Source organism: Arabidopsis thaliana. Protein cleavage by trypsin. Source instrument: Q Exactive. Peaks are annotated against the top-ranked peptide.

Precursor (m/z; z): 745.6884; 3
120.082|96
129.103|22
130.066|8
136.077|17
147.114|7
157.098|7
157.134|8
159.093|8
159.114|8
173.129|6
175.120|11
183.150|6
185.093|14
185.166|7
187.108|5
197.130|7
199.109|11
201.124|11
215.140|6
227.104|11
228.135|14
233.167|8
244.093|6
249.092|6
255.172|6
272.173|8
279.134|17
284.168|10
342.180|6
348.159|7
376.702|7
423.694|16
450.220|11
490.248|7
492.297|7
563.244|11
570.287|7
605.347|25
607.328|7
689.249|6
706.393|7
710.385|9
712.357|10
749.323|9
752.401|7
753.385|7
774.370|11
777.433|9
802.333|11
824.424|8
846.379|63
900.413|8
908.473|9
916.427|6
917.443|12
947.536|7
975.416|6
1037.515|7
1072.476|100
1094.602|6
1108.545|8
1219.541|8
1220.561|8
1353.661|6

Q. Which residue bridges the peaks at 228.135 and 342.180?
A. The spacing of 114.045 matches asparagine (N), whose residue mass is 114.043.

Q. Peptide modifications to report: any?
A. The answer is yes: oxidation on M8 and carbamidomethylation on C15.

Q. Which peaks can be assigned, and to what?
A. 175.120 -> y1+, 272.173 -> y2+, 563.244 -> y4+, 749.323 -> y5+, 846.379 -> y6+, 423.694 -> y6++, 975.416 -> y7+, 1072.476 -> y8+, 1219.541 -> y9+, 228.135 -> b2+, 342.180 -> b3+, 570.287 -> b5+, 917.443 -> b8+, 752.401 -> b7-H2O+, 753.385 -> b7-NH3+, 900.413 -> b8-NH3+, 173.129 -> internal-VT-CO, 199.109 -> internal-PE-CO, 201.124 -> internal-VT, 227.104 -> internal-PE, 249.092 -> internal-TM(+15.99), 348.159 -> internal-VTM(+15.99), 120.082 -> imm. F, 159.093 -> imm. W

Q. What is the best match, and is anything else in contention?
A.
  INNLDVTM(+15.99)VFPEPWC(+57.02)MPR	secure

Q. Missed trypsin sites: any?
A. No.

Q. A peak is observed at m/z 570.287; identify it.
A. m/z: 570.287 | Ion: b5+ | Description: the first 5 residues (INNLD), charge 1+

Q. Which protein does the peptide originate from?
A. Monodehydroascorbate reductase 1, peroxisomal (MDAR1, Q9LFA3), residues 184 to 201; it is shared, with other genes numbering 1.